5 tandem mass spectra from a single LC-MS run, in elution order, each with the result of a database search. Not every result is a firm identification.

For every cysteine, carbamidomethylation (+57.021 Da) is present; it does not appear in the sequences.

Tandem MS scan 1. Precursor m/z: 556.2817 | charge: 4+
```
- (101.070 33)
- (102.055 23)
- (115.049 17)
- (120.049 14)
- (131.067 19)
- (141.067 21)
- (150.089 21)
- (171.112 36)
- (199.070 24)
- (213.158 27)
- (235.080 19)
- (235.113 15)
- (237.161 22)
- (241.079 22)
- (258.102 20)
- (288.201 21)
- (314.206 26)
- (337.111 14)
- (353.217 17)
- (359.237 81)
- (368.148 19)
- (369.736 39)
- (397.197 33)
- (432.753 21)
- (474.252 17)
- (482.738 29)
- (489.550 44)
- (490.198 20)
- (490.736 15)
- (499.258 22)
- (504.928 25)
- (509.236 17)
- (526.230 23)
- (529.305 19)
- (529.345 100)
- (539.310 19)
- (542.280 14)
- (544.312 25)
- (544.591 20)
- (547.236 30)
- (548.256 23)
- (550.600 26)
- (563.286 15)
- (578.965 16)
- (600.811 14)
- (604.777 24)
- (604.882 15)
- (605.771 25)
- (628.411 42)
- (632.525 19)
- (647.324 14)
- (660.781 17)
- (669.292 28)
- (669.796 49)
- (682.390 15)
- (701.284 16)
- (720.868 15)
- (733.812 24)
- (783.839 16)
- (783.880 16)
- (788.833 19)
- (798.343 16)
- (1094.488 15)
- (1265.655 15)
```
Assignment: (+43.01)-HIDSAHLYNNEEQVGLAIR
Estimated confidence: 0.80
Measured neutral mass: 2221.098 Da
Fragment annotation:
101.07	immonium Q
102.06	immonium E
288.20	y_2
359.24	y_3
489.55	b_12^3
490.74	b_8^2
499.26	y_9-NH3^2
529.35	y_5
604.78	b_10^2
628.41	y_6
660.78	b_11-NH3^2
669.29	b_11^2
733.81	b_12^2
788.83	b_13-H2O^2
1094.49	b_9

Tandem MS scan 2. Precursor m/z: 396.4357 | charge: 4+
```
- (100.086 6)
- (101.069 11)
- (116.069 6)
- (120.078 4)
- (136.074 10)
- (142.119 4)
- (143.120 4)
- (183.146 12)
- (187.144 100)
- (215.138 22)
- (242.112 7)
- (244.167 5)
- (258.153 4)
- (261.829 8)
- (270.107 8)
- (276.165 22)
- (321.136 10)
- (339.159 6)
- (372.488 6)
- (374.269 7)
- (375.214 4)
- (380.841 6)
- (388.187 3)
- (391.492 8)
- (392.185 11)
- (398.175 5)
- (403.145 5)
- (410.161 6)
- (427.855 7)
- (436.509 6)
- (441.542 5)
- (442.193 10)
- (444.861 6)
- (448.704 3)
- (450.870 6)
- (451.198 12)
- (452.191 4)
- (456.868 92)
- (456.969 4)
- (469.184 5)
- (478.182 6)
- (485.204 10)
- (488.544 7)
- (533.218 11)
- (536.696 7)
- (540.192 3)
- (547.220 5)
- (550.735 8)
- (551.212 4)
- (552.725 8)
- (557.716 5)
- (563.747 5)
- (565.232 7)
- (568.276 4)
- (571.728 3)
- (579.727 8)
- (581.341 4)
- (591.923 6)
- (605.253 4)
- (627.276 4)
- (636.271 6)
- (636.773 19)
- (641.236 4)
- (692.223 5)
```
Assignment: not identified
Measured neutral mass: 1581.714 Da

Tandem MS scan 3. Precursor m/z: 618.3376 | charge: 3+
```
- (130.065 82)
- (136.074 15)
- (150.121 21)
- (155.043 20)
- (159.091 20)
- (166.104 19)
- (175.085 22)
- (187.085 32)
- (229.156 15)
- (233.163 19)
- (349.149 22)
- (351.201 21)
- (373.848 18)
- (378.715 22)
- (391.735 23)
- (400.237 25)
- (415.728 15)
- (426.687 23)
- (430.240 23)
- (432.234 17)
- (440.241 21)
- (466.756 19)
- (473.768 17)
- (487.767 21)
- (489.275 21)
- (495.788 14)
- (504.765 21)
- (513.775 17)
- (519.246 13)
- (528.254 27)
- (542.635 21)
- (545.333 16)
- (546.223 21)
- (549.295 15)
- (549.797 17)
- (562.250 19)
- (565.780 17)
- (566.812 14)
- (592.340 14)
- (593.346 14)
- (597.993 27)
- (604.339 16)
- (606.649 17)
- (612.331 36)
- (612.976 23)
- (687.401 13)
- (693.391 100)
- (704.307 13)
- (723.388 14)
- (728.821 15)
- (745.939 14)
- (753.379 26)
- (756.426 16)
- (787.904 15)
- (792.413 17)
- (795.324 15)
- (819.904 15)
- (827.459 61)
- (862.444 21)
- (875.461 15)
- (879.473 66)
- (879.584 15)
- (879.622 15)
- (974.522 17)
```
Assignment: LKDK(+43.01)EVAFWTNLFAK
Estimated confidence: 0.15
Also possible: LK(+43.01)DKEVAFWTNLFAK (confidence 0.10); (+43.01)-LKDKEVAFWTNLFAK (confidence 0.10)
Localization is not certain.
Measured neutral mass: 1851.991 Da
Fragment annotation, taking the likeliest candidate:
159.09	immonium W
378.72	b_6^2
440.24	y_7^2
487.77	b_8^2
504.77	y_8-H2O^2
513.78	y_8^2
549.30	y_9^2
549.80	y_9^2 isotope
592.34	y_5
612.33	prec-H2O^3
693.39	y_6
756.43	b_6
827.46	b_7
862.44	y_7-NH3
879.47	y_7
974.52	b_8

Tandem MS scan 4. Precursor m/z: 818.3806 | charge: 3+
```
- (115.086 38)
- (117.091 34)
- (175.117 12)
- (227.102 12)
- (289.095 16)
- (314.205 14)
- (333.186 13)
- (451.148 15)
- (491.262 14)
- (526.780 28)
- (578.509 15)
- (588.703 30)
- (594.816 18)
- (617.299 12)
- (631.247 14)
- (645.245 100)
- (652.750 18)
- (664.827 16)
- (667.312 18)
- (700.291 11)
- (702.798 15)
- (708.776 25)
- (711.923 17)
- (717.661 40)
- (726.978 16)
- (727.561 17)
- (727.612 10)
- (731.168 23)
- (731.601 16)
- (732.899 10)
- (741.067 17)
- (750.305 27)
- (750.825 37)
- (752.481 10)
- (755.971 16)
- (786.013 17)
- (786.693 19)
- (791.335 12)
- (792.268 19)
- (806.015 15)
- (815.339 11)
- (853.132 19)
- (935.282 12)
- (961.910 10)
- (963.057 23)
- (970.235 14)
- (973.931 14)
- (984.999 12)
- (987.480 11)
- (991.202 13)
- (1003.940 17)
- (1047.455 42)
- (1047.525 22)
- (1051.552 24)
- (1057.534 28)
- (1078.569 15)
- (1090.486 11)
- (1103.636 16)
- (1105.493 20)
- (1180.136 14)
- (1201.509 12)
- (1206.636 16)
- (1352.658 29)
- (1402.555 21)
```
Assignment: unknown
Measured neutral mass: 2452.120 Da

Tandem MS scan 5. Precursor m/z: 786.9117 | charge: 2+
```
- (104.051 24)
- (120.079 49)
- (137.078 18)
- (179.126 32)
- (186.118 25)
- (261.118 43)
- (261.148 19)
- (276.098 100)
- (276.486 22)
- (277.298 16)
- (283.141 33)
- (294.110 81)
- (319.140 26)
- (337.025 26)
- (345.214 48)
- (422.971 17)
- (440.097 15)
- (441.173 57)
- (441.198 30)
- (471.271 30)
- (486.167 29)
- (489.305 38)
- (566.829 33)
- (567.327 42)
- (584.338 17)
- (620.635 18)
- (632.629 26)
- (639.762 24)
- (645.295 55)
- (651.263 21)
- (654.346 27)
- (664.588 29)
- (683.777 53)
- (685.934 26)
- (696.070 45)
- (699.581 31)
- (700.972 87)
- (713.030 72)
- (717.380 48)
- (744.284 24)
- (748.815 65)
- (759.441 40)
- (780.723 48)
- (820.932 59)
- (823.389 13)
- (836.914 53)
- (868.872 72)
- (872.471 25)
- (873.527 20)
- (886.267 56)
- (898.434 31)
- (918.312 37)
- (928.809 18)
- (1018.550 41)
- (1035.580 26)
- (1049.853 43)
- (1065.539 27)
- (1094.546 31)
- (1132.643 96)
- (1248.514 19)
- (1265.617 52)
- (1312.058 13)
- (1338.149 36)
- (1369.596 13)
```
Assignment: (+43.01)-SYFPYLMAVLTPK
Estimated confidence: 0.40
Measured neutral mass: 1571.809 Da
Fragment annotation:
104.05	immonium M
120.08	immonium F
276.10	b_2-H2O
294.11	b_2
345.21	y_3
441.17	b_3
566.83	y_10^2
567.33	y_10^2 isotope
759.44	y_7
1018.55	y_9-NH3
1035.58	y_9
1132.64	y_10

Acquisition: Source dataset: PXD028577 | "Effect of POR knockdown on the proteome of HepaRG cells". This sample is of Homo sapiens origin. Proteomic effects of CRISPR/Cas9-mediated POR knockdown in the human hepatic cell line HepaRG were studied. Two independent POR knockdown lines were compared with a vector control line using label-free LC-MS/MS, with three biological replicates each. Recorded for this sample: strain: HepaRG; material: differentiated HepaRG cells; genotype: vector control. The proteins underwent trypsin digestion. Data acquired on 6550 iFunnel Q-TOF LC/MS.